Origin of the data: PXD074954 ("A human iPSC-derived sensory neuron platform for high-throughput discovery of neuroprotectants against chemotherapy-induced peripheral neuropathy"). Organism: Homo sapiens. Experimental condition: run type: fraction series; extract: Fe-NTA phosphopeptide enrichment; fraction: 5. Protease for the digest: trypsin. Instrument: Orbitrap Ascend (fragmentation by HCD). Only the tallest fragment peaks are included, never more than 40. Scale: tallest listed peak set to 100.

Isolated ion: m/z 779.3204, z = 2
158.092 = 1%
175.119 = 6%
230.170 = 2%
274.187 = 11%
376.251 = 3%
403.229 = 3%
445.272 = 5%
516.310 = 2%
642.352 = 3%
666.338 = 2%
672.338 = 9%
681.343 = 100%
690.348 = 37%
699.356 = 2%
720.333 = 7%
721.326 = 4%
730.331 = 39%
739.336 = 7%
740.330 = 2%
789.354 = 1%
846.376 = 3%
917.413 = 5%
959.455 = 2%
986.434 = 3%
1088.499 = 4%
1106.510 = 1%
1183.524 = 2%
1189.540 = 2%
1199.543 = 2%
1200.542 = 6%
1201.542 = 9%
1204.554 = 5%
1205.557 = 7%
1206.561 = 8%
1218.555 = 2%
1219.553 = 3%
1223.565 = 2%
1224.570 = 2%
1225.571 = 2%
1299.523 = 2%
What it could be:
1. (tmtpro)-AS(ph)AGS(ph)GMEEVR, secure
Modified residues: a TMTpro tag on the N-terminus, phosphorylation on S2 and phosphorylation on S5
Elemental formula: C50[13C]7H99N15[15N]2O27P2S
Monoisotopic mass: 1556.6268 Da
Mass error: -0.3 ppm
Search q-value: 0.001
Protein: Transmembrane protein 47 (TMEM47, Q9BQJ4)
Position in protein: 2-12
Measured neutral mass: 1556.626 Da
Residues the ladder does not order: S2-S5, G6-E8
Annotated peaks:
158.092 = 1% y1-17
175.119 = 6% y1
230.170 = 2% ?
274.187 = 11% y2
376.251 = 3% b1
403.229 = 3% y3
445.272 = 5% b2-98
516.310 = 2% b3-98
642.352 = 3% ?
666.338 = 2% ?
672.338 = 9% ?
681.343 = 100% ?
690.348 = 37% ?
699.356 = 2% ?
720.333 = 7% y6
721.326 = 4% ?
730.331 = 39% p-98(2+)
739.336 = 7% ?
740.330 = 2% b5-98
789.354 = 1% y7-98
846.376 = 3% y8-98
917.413 = 5% y9-98
959.455 = 2% ?
986.434 = 3% ?
1088.499 = 4% ?
1106.510 = 1% ?
1183.524 = 2% ?
1189.540 = 2% ?
1199.543 = 2% ?
1200.542 = 6% ?
1201.542 = 9% ?
1204.554 = 5% ?
1205.557 = 7% ?
1206.561 = 8% ?
1218.555 = 2% ?
1219.553 = 3% ?
1223.565 = 2% ?
1224.570 = 2% ?
1225.571 = 2% ?
1299.523 = 2% ?